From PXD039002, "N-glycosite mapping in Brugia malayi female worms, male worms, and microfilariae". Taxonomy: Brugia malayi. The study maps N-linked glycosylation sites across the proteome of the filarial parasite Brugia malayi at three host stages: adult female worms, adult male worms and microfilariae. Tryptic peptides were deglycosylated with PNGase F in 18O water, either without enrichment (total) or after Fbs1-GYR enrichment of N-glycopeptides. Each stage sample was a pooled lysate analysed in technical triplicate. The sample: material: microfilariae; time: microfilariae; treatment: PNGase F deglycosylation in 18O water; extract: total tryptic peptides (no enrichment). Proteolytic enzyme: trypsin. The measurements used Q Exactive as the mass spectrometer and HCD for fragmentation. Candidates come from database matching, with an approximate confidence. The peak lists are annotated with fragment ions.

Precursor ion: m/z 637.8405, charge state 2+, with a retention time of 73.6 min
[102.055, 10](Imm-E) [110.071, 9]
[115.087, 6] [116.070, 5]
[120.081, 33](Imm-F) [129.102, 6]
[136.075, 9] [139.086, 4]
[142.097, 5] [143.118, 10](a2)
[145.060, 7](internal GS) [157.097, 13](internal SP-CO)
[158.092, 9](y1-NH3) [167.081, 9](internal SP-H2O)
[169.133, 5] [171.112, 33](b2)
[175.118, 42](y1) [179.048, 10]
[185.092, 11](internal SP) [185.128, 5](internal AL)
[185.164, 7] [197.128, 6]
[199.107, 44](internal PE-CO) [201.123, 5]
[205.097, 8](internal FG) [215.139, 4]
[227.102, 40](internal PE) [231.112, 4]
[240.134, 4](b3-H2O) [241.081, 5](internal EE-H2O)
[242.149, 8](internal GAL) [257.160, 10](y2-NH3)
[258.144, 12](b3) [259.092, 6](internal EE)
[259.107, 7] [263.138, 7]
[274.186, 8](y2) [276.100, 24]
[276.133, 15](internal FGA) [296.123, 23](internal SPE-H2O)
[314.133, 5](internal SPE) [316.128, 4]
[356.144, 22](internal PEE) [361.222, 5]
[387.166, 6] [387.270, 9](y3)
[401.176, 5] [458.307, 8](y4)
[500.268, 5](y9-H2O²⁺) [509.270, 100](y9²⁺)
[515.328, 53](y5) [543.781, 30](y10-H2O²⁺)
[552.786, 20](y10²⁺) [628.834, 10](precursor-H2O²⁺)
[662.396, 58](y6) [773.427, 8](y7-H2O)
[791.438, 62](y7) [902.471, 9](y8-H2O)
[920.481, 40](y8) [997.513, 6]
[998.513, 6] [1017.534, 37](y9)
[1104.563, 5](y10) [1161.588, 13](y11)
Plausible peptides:
  LGSPEEFGALVR, 99%
PTMs: none | Formula: C57H91N15O18 | Precursor mass error: -0.2 ppm | Intensity explained: 85% | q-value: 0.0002 | Neutral mass: 1273.666 Da